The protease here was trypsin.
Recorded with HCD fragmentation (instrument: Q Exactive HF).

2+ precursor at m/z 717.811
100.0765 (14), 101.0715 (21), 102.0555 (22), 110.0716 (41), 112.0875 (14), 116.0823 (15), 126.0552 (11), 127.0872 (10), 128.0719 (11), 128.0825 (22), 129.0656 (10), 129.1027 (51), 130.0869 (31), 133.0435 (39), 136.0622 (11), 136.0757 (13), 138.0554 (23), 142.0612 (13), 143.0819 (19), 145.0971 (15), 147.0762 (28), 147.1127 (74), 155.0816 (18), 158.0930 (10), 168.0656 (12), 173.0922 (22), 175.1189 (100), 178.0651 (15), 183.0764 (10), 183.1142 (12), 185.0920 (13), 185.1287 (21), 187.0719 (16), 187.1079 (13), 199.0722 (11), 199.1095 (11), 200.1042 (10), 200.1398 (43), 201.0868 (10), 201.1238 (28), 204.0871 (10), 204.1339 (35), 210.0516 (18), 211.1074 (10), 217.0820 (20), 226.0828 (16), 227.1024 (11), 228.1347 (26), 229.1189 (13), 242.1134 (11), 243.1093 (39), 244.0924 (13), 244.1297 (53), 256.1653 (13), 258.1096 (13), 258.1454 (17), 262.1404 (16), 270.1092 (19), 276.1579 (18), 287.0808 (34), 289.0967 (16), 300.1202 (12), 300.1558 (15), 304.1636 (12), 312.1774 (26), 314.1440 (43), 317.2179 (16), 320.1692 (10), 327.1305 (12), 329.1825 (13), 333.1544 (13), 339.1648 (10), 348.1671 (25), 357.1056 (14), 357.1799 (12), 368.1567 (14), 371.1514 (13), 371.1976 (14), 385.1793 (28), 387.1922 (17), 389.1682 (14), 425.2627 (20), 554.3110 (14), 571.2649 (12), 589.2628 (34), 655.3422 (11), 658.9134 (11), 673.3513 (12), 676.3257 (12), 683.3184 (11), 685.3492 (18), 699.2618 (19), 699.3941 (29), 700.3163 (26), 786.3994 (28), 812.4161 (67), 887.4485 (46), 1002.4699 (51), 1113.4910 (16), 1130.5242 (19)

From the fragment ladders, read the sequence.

The precursor appears at m/z 717.811 with charge 2+; its neutral mass is 1433.607 Da.

y series (read from the C-terminus; start 19.018, water plus a proton):
y1 175.1189: +156.1011 = R
y2 312.1774: +137.0585 = H
y3 425.2627: +113.0853 = L/I
y4 554.3110: +129.0483 = E
y5 685.3492: +131.0382 = M
y6 786.3994: +101.0502 = T
y7 887.4485: +101.0491 = T
y8 1002.4699: +115.0214 = D
y9 1130.5242: +128.0543 = Q
Between the last y ion and the whole peptide (MH+): 304.09 = an unassigned stretch

Sequence with mass gaps: [gap 304.09]QDTTMELHR. I and L are not distinguished.

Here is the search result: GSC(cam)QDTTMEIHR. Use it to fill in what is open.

304.09 = GSC(cam) (calculated 304.084)
Peptide mass: 1433.603 Da (calculated).

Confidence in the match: firm, 99%
Peak identities: [(175.1189, "y1"), (1002.4699, "y8"), (887.4485, "y7"), (110.0716, "imm. H"), (133.0435, "imm. C(cam)"), (287.0808, "b3-H2O"), (385.1793, "y6-NH3^2+"), (786.3994, "y6"), (312.1774, "y2"), (102.0555, "imm. E"), (101.0715, "imm. Q"), (425.2627, "y3"), (1130.5242, "y9"), (685.3492, "y5"), (1113.4910, "y9-NH3"), (554.3110, "y4"), (112.0875, "imm. R-NH3"), (158.0930, "y1-NH3")]